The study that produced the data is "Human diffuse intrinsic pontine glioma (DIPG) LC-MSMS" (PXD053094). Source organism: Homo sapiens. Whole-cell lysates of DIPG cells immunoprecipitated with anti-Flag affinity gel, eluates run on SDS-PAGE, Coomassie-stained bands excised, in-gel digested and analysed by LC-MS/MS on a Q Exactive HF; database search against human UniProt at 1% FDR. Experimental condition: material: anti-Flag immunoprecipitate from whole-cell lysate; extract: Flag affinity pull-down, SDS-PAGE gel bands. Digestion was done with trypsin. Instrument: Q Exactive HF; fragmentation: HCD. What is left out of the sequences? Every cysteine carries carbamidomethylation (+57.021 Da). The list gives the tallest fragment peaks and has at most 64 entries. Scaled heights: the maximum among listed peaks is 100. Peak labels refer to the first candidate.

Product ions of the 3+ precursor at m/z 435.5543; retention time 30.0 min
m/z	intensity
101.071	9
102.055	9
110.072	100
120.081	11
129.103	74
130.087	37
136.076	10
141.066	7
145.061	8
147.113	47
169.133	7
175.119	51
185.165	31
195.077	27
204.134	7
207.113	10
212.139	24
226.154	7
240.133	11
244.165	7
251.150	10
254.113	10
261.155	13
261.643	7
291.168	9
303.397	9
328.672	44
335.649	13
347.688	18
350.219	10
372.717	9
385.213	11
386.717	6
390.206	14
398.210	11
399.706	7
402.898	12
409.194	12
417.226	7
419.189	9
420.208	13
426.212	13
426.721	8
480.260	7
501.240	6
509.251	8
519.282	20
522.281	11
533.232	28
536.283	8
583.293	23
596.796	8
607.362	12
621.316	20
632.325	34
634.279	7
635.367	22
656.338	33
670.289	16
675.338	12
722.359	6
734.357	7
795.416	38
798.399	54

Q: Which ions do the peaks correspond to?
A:
y1 +R 175.119
y3 +ED 419.189
y4 +N 533.232
y5 +H 670.289
y5^2+ 335.649
b3 +HRD 409.194
b4 +L 522.281
b4^2+ 261.643
b5 +L 635.367
b6^2+ +H 386.717
imm. E 102.055
imm. H 110.072

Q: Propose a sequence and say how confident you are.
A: HRDLLHNEDR - 0.99